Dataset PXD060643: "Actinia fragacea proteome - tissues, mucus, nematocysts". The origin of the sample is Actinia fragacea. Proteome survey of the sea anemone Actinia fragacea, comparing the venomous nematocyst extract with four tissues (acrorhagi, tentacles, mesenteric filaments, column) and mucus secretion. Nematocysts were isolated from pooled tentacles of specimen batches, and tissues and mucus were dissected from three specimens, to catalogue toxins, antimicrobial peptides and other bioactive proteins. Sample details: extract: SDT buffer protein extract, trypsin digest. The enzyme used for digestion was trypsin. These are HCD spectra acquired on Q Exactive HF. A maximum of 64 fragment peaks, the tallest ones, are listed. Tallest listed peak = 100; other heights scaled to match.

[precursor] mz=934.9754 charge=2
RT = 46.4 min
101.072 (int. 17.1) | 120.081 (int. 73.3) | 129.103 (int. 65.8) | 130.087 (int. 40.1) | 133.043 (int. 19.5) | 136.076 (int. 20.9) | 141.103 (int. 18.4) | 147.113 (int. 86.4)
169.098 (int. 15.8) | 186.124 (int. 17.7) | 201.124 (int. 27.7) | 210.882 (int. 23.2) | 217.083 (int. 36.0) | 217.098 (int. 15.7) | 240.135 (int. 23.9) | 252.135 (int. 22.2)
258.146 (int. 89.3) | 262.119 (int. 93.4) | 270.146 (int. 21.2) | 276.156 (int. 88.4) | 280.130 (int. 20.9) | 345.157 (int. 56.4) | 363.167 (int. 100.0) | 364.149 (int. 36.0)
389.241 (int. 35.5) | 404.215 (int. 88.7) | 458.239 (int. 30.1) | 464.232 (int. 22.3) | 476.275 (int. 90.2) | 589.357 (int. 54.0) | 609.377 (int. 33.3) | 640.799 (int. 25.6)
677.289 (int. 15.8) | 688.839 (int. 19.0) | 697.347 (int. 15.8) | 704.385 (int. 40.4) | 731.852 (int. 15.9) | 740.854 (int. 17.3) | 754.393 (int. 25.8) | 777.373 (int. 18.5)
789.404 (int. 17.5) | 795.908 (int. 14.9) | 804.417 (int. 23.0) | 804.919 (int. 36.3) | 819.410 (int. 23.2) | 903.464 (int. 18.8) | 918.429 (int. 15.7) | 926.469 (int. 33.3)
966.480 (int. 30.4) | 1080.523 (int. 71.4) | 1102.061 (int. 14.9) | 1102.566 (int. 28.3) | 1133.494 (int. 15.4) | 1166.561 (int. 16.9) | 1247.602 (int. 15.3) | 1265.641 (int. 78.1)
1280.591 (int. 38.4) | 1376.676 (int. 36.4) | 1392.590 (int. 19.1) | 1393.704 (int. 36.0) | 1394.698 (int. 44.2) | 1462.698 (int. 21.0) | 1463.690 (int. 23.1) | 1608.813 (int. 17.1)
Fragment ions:
- 101.07: Imm-Q
- 120.08: Imm-F
- 129.10: y1-H2O
- 130.09: y1-NH3
- 147.11: y1
- 201.12: internal IS
- 258.15: y2-H2O
- 262.12: b2
- 276.16: y2
- 345.16: b3-H2O
- 363.17: b3
- 389.24: y3
- 458.24: b4-H2O
- 476.28: y4
- 589.36: y5
- 640.80: b10^2+
- 697.35: b11^2+
- 704.39: y6
- 731.85: b12-H2O^2+
- 740.85: b12^2+
- 795.91: y13-NH3^2+
- 804.42: y13^2+
- 804.92: y13^2+ iso1
- 819.41: y7
- 903.46: b7
- 926.47: precursor-NH3^2+
- 966.48: y8
- 1080.52: y9
- 1265.64: y10
- 1280.59: b10
- 1376.68: y11-NH3
- 1393.70: y11
- 1394.70: y11 iso1
- 1462.70: b12-H2O
- 1463.69: b12-NH3
Sequence: FNTLQK[+57.0215]NFDDISIEK
Confidence: 90%
Molecular formula: C83H129N21O28
Theoretical neutral mass: 1867.9316 Da
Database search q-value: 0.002
Protein match: Major antigen-like (LOC116302485, A0A6P8ILG1)
Protein positions: 2433-2447
Residues the ladder does not order: F1-N2